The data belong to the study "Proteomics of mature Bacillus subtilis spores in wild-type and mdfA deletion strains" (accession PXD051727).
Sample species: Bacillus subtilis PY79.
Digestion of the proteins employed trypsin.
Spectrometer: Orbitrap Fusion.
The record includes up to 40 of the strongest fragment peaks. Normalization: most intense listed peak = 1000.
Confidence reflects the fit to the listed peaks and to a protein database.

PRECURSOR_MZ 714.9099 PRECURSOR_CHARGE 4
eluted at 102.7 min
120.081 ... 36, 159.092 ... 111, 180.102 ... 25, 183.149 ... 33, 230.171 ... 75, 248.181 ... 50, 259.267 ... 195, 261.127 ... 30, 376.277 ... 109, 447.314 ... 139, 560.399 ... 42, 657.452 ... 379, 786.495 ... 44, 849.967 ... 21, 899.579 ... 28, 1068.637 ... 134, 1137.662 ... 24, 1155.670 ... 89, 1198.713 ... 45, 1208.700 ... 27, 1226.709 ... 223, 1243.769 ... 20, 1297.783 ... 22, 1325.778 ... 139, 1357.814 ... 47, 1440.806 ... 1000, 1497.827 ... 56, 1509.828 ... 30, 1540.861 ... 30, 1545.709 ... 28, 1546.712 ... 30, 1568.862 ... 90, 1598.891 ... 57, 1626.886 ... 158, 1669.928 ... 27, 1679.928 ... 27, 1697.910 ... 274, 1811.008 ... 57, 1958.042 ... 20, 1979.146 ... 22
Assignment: [TMT6plex]-RVAILGGGDSAVDWALM[Oxidation]LEPIAK[TMT6plex] [99%]
PTMs: a TMT 6/10/11-plex tag on the N-terminus, oxidation on M17 and a TMT 6/10/11-plex tag on K23
Precursor mass error: +4.2 ppm
Source protein: Ferredoxin--NADP reductase 2 (yumC, O05268)
Position in protein: 156-178
Taxon: Bacillus subtilis
Neutral mass: 2855.610 Da
Residues whose order the peaks leave open: R1-D9
Annotation: b13+ = 1440.81, y4+ = 657.45, b15+ = 1697.91, b11+ = 1226.71, b14+ = 1626.89, y2+ = 447.31, b12+ = 1325.78, b9+ = 1068.64, immonium W = 159.09, y1+ = 376.28, b10+ = 1155.67, whole tag = 230.17, b16+ = 1811.01, a14+ = 1598.89, a11+ = 1198.71, y5+ = 786.50, y3+ = 560.40, int(LM[Oxidation]) = 261.13, y6+ = 899.58, b11-H2O+ = 1208.70, a15+ = 1669.93, b10-H2O+ = 1137.66, a12+ = 1297.78, b17+ = 1958.04